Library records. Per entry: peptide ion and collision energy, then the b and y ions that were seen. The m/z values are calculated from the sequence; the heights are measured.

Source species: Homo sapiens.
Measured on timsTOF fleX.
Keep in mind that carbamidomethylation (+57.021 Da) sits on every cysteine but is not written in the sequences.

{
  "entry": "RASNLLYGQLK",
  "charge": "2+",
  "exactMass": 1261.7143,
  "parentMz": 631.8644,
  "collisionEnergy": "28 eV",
  "peaks": [[388.255, 100, "y3"], [608.340, 81, "y5"], [655.389, 30, "b6"], [721.424, 40, "y6"], [818.452, 62, "b7"], [875.473, 58, "b8"], [1003.532, 83, "b9"], [1116.616, 12, "b10"]]
}

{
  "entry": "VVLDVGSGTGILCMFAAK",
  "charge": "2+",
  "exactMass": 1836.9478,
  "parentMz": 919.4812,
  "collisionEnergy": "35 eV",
  "peaks": [[289.187, 90, "y3"], [312.228, 39, "b3"], [427.255, 95, "b4"], [436.255, 88, "y4"], [526.324, 100, "b5"], [567.296, 61, "y5"], [583.345, 44, "b6"], [670.377, 70, "b7"], [727.327, 47, "y6"], [727.398, 41, "b8"], [828.446, 72, "b9"], [840.411, 34, "y7"], [885.468, 71, "b10"], [953.495, 24, "y8"], [998.552, 26, "b11"], [1010.516, 32, "y9"], [1111.564, 94, "y10"], [1168.585, 10, "y11"], [1255.617, 44, "y12"], [1312.639, 34, "y13"], [1411.707, 75, "y14"]]
}

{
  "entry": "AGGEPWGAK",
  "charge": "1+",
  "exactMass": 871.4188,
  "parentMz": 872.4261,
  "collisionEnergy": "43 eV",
  "peaks": [[275.171, 61, "y3"], [558.303, 44, "y5"], [598.262, 100, "b6"], [655.283, 19, "b7"], [687.346, 87, "y6"], [726.321, 64, "b8"], [744.367, 22, "y7"]]
}